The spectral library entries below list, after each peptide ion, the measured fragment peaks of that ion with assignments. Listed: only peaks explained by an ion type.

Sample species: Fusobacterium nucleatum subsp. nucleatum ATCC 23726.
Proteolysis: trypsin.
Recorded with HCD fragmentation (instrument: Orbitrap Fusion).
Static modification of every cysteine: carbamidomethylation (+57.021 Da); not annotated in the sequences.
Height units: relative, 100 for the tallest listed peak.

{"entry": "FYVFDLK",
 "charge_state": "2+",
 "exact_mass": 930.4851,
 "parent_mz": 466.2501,
 "mass": [784.426,621.362,525.237,522.295,504.284,475.256,410.206,375.226,362.172,358.201,357.214,311.140,283.145,263.142,260.198,247.145,242.187,235.145,219.149,147.113,136.076,130.086,129.102,120.080],
 "abundance": [7.67,22.62,5.29,18.96,1.76,1.62,1.59,15.16,35.69,1.26,1.63,11.58,54.88,6.63,42.97,6.68,4.89,10.74,6.21,19.86,65.38,5.62,12.79,100.00],
 "ann": ["y6","y5","int(YVFD)","y4","y4-H2O","int(VFDL)","b3","y3","int(VFD)","y3-NH3","y3-H2O","b2","a2","int(YV)","y2","int(VF)","y2-H2O","int(YV-CO)","int(VF-CO)","y1","imm. Y","y1-NH3","y1-H2O","imm. F"]}
Reliability: firm, 99%

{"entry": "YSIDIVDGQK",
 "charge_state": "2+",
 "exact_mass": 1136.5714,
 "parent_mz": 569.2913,
 "mass": [974.504,957.484,887.483,774.399,659.374,546.291,447.219,332.193,258.145,251.103,223.107,147.112],
 "abundance": [59.26,15.58,52.80,83.16,38.42,48.54,33.38,49.57,100.00,42.05,64.81,77.26],
 "ann": ["y9","y9-NH3","y8","y7","y6","y5","y4","y3","y2-NH3","b2","a2","y1"]}
Reliability: firm, 99%

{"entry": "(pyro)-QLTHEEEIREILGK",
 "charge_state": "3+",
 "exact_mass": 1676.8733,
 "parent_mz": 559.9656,
 "mass": [1215.660,1086.610,963.453,850.362,766.393,737.883,727.893,727.393,721.320,698.422,681.342,676.863,672.337,624.799,615.793,608.334,599.331,592.274,553.964,543.814,485.263,463.231,451.579,445.222,435.236,414.770,326.173,317.219,267.110,239.114,204.135,197.129,187.108,186.124,147.113],
 "abundance": [5.74,6.61,4.77,24.28,21.66,20.12,5.08,5.04,15.23,4.88,50.91,20.82,5.17,100.00,7.47,27.86,7.44,19.52,10.81,11.10,15.48,24.70,27.39,5.67,23.52,40.95,4.66,13.43,5.43,11.35,48.24,14.60,8.62,17.27,34.86],
 "ann": ["y10","y9","b8","b7","b13^2+","b12^2+","y12^2+ iso1","y12^2+","b6","y6-NH3","b11^2+","y11^2+","b11-H2O^2+","b10^2+","b10-H2O^2+","y10^2+","y10-H2O^2+","b5","prec-H2O^3+","y9^2+","y12^3+","b4","y11^3+","b4-H2O","a4","y7^2+","b3","y3","int(HE)","int(TH)","y2","a2","y2-NH3","y2-H2O","y1"]}
Reliability: firm, 99%

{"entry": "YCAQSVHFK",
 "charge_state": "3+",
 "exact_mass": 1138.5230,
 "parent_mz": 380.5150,
 "mass": [728.388,727.394,617.352,530.315,471.242,452.232,431.248,364.698,364.205,360.137,324.173,324.102,306.161,294.186,285.139,276.173,257.145,237.138,232.078,209.142,204.083,200.105,147.115,136.077,133.045,130.088,129.104,120.082,110.072],
 "abundance": [4.38,1.34,7.37,2.36,2.20,1.48,13.76,3.13,1.26,1.80,9.16,1.89,4.80,10.07,13.76,1.91,8.19,3.33,4.71,1.45,16.38,3.14,12.39,100.00,10.61,7.04,10.90,11.11,19.95],
 "ann": ["y6-NH3","y6-H2O","y5","y4","int(SVHF)","int(QSVH)","y3","y6-NH3^2+","y6-H2O^2+","int(CAQ)","int(SVH)","b2","int(SVH-H2O)","y2","int(HF)","y2-H2O","y4-NH3^2+","int(VH)","int(CA)","int(VH-CO)","int(CA-CO)","int(AQ)","y1","imm. Y","imm. C(cam)","y1-NH3","y1-H2O","imm. F","imm. H"]}
Reliability: firm, 99%

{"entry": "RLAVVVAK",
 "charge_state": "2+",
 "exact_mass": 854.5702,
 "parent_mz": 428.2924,
 "mass": [709.471,681.477,638.436,621.410,610.441,539.368,522.344,511.373,440.300,423.273,412.305,341.230,324.198,317.219,218.150,201.125,200.139,185.129,171.112,157.134,147.113,130.086,129.102,101.107],
 "abundance": [14.09,29.49,50.98,3.29,50.83,100.00,9.17,36.84,41.28,5.88,9.03,4.65,2.21,5.73,35.72,3.93,10.42,2.24,1.91,1.51,47.44,33.11,46.90,2.44],
 "ann": ["b7","a7","b6","b6-NH3","a6","b5","b5-NH3","a5","b4","b4-NH3","a4","b3","b3-NH3","y3","y2","y2-NH3","y2-H2O","int(LA)","int(AV)","int(LA-CO)","y1","y1-NH3","y1-H2O","imm. K"]}
Reliability: firm, 99%